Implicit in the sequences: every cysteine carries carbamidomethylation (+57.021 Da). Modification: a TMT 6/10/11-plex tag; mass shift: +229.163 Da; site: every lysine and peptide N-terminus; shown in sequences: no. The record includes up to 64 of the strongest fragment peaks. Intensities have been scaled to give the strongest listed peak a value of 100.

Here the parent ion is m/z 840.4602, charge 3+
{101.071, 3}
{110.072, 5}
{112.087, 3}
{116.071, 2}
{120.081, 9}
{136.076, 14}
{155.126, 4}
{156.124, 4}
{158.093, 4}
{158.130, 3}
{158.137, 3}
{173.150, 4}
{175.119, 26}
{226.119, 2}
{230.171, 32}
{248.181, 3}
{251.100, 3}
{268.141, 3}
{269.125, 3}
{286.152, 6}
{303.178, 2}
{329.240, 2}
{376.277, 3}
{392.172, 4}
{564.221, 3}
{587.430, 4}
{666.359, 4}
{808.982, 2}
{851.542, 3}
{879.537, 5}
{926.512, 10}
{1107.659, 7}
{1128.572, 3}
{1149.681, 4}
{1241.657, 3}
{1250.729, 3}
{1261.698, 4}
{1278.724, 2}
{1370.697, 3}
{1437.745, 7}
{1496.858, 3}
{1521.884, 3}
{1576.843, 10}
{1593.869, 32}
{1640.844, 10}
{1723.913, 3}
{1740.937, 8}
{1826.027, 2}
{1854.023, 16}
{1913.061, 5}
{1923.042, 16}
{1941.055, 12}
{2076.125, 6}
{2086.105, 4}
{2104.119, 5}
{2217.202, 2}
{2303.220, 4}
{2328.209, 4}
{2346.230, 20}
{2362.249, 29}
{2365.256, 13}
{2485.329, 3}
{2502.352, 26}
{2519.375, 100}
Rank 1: KYEGGRELSDFISYLQR (confidence 99%)
Modifications: only the fixed ones
Formula: C108[13C]8H181N27[15N]2O33
Calculated monoisotopic mass: 2518.3586 Da
Share of listed intensity explained: 69%
Backbone bonds with an ion: 12 of 16
Taxon: Homo sapiens
Measured neutral mass: 2518.359 Da
Fragment annotation:
imm. Q: 101.071
imm. R-NH3: 112.087
imm. F: 120.081
imm. Y: 136.076
y1-NH3: 158.093
y1: 175.119
intact tag: 230.171
y2-NH3: 286.152
y2: 303.178
b1: 587.430
y5: 666.359
a3: 851.542
b3: 879.537
y7: 926.512
y9: 1128.572
b6: 1149.681
y10: 1241.657
a7: 1250.729
b7-NH3: 1261.698
b7: 1278.724
y11: 1370.697
b10-NH3: 1576.843
b10: 1593.869
y14: 1640.844
b11-NH3: 1723.913
b11: 1740.937
a12: 1826.027
b12: 1854.023
a13: 1913.061
b13-H2O: 1923.042
b13: 1941.055
a14: 2076.125
b14-H2O: 2086.105
b14: 2104.119
b15: 2217.202
p: 2519.375

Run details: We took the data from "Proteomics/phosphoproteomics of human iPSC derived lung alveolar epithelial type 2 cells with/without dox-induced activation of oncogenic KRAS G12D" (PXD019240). Sample: Homo sapiens. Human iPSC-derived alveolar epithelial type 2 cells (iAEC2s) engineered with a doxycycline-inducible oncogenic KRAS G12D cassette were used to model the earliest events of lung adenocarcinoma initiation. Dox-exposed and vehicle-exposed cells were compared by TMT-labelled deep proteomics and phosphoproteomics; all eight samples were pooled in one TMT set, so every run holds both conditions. Recorded for this sample: strain: iPSC line with NKX2-1 GFP and SFTPC tdTomato reporters; material: iPSC-derived alveolar epithelial type 2 cells; genotype: doxycycline-inducible KRAS G12D in AAVS1; extract: whole proteome; tmt mix: doxycycline vs vehicle. Proteins were cut into peptides with trypsin. The experiment used Q Exactive HF-X as its mass spectrometer. Peaks come from MaxQuant's processed lists, in which most multiply charged fragments are given as 1+.